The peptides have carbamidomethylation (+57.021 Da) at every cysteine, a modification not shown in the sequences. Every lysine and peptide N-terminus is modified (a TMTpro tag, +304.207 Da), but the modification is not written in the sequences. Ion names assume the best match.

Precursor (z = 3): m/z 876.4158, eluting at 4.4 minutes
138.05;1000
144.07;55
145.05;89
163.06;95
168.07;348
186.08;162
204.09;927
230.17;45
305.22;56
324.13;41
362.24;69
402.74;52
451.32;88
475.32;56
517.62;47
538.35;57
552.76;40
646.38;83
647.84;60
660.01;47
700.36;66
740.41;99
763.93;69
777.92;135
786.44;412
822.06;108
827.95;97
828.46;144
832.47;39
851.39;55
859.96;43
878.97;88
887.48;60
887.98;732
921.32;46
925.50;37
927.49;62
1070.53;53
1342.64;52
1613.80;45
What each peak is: 451.32 = y1 +K, 538.35 = y2 +S, 740.41 = y4 +SD, 362.24 = b1 +G, 475.32 = b2 +I, 646.38 = b4 +GN, 832.47 = b5 +W, 138.05 = HexNAc fragment, 144.07 = HexNAc fragment, 168.07 = HexNAc-2H2O, 186.08 = HexNAc-H2O, 204.09 = HexNAc, 660.01 = Y2 3+, 786.44 = Y0 2+, 822.06 = Y5 3+, 887.98 = Y1 2+, 1070.53 = Y3 2+
Assignment: GIGN[+1054.3700]WSDSK as its M+1 isotope (fairly high)
Matched intensity: 74%; Bond coverage: 6 of 8; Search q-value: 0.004; Protein: Sortilin-related receptor (SORL1, Q92673)

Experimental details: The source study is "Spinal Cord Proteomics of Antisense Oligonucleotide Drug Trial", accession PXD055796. In terms of species, the sample is from Homo sapiens. Experimental condition: run type: fraction series; material: spinal cord tissue; extract: high-pH reversed-phase peptide fraction; fraction: 86. Digestion enzyme: trypsin. Acquisition: HCD on Orbitrap Astral.